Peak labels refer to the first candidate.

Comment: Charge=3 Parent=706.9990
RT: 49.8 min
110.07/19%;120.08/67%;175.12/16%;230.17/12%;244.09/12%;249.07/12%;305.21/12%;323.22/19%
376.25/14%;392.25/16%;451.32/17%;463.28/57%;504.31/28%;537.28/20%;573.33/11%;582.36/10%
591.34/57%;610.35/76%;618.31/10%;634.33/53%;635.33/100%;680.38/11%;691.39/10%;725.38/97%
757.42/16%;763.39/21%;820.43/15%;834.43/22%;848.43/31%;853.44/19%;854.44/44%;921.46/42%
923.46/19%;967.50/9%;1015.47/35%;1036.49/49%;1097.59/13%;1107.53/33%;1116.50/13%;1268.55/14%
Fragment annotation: y1 = 175.12 | y5 = 537.28 | y6 = 634.33 | b1 = 392.25 | b2 = 463.28 | b3 = 610.35 | b4 = 725.38 | b5 = 853.44 | b9-H2O = 1268.55 | a3 = 582.36 | imm. F = 120.08 | intact tag = 305.21
Proposed peptide: [+304.2071]-SAFDQC[+57.0215]ADSAQPGGTFR (prob. 0.99)
PTMs: a TMTpro tag on the N-terminus and carbamidomethylation on C6
Chemical formula: C83[13C]7H136N24[15N]2O31S
Calculated mass: 2117.9761 Da
Error: -0.4 ppm
Bond coverage: 8 of 16
Protein match: Ubiquitin-protein ligase E3C (Ube3c, D3ZHB7)
Neutral mass: 2117.975 Da
Residues whose order the peaks leave open: C6-Q11, G13-F16

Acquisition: Sampled organism(s): Rattus norvegicus. Recorded for this sample: material: hippocampus; time: young adult (8 weeks old at start); tmt mix: ethanol gavage and water gavage rats; fraction: 17. The protease here was trypsin. These spectra were measured on Q Exactive HF.